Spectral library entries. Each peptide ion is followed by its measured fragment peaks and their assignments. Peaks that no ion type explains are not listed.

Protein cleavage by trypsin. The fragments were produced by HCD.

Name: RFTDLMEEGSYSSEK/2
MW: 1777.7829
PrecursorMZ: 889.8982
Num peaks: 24
129.103 689 y1-H2O
130.087 571 y1-NH3
136.076 999 imm. Y
147.113 955 y1
258.146 486 y2-H2O
276.159 317 y2
363.188 618 y3
520.253 855 b4
613.286 274 y5
700.321 248 y6
757.341 259 y7
764.375 360 b6
880.899 416 p-H2O 2+
893.419 541 b7
1022.470 352 b8
1079.482 341 b9
1148.513 307 b10-H2O
1166.521 584 b10
1259.568 241 y11
1301.582 361 a11
1329.583 295 b11
1416.615 257 b12
1604.692 223 y14-H2O
1632.695 288 b14
Posterior probability: 99%

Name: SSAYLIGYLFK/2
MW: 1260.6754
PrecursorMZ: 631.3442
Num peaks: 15
120.081 999 imm. F
129.103 390 y1-H2O
130.087 174 y1-NH3
136.076 631 imm. Y
147.077 73 a2
147.113 335 y1
157.061 166 b2-H2O
175.072 74 b2
228.099 205 b3-H2O
246.109 84 b3
294.184 139 y2
334.177 121 IGY internal
627.352 127 y5
740.440 129 y6
853.527 118 y7
Posterior probability: 99%

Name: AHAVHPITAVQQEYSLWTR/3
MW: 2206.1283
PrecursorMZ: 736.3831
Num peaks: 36
110.072 854 imm. H
136.076 999 imm. Y
143.119 168 AV-CO internal
159.093 159 imm. W
171.114 130 AV internal
175.120 450 y1
200.140 129 VQ-CO internal
201.125 109 SL internal
209.105 301 b2
215.141 117 IT internal
228.136 99 VQ internal
276.169 118 y2
280.141 106 b3
308.173 128 HAV internal
379.212 104 b4
405.227 283 b8-H2O 2+
414.230 194 b8 2+
440.745 269 b9-H2O 2+
449.751 241 b9 2+
462.246 199 y3
516.270 354 b5
563.318 97 b11 2+
575.338 118 y4
596.798 98 y9-H2O 2+
662.366 300 y5
726.408 88 b7
825.431 494 y6
827.447 127 b8
880.489 89 b9-H2O
898.494 183 b9
954.474 395 y7
997.562 211 b10
1065.507 115 y8-NH3
1082.531 363 y8
1193.563 204 y9-NH3
1210.595 223 y9
Posterior probability: 99%

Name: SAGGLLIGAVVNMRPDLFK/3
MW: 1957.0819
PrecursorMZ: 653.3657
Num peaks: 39
120.081 478 imm. F
129.103 388 y1-H2O
130.087 321 y1-NH3
131.082 999 a2
143.118 112 GL-CO internal
147.113 500 y1
159.077 479 b2
171.114 170 GL internal
199.146 97 VV internal
199.181 391 LL-CO internal
216.099 195 b3
227.176 140 LL internal
228.135 611 GGL internal
242.151 234 IGA internal
255.110 180 b4-H2O
273.120 339 b4
284.198 157 GLL internal
294.182 241 y2
355.236 85 LIGA internal
358.211 329 a5
368.194 234 b5-H2O
386.206 221 b5
407.265 121 y3
471.296 101 a6
481.279 127 b6-H2O
499.293 101 b6
560.302 86 y9 2+
609.845 93 y10 2+
619.343 104 y5
645.360 99 y11 2+
673.868 564 y12 2+
730.411 422 y13 2+
786.949 170 y14 2+
1020.532 399 y8
1119.601 506 y9
1218.670 242 y10
1289.709 101 y11
1346.728 519 y12
1459.812 86 y13
Posterior probability: 99%

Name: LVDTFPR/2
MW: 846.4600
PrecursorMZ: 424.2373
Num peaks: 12
120.081 629 imm. F
158.093 108 y1-NH3
175.120 546 y1
185.166 999 a2
213.161 151 b2
255.146 424 y2-NH3
272.174 136 y2
419.242 77 y3
520.290 563 y4
617.308 94 y5-H2O
635.316 970 y5
734.385 309 y6
Posterior probability: 99%